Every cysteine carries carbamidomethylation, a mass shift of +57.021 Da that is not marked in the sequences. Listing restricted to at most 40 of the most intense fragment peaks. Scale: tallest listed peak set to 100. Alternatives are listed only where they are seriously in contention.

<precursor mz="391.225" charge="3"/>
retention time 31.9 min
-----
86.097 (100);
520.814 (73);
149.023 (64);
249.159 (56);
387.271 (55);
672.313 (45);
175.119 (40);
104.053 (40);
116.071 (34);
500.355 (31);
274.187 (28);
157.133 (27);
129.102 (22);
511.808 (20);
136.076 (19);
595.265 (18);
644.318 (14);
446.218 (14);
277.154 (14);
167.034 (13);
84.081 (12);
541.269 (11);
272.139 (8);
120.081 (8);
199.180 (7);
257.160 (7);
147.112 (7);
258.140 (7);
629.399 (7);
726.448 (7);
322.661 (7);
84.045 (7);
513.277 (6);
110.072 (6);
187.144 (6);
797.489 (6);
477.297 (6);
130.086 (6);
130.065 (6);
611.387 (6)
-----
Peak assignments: y1 175.12; y2 274.19; y3 387.27; y4 500.36; y5 629.40; y6 726.45; y7 797.49; y8^2 477.30; y9^2 520.81; b4 446.22; b5^2 272.14; b6 672.31; y2-NH3 257.16; y5-H2O 611.39; y9-H2O^2 511.81; a6 644.32; E-H2O immonium 84.05; L/I immonium 86.10; M immonium 104.05
Match: MSRAPEILVR
Probability correct: 99%
Modifications: none
Formula: C50H90N16O14S
Theoretical neutral mass: 1170.6543 Da
Bond coverage: 9 of 9
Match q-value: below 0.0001
Precursor neutral mass: 1170.653 Da
Order taken from the database: none

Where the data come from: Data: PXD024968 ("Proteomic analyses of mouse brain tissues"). The sample comes from Mus musculus. Tissue proteins run briefly into an SDS-PAGE gel, single band excised, trypsin digested; label-free shotgun LC-MS/MS on a Q Exactive HF; Mascot search against mouse SwissProt. Proteins were cut into peptides with trypsin. Precursors were fragmented using HCD; instrument: Q Exactive HF.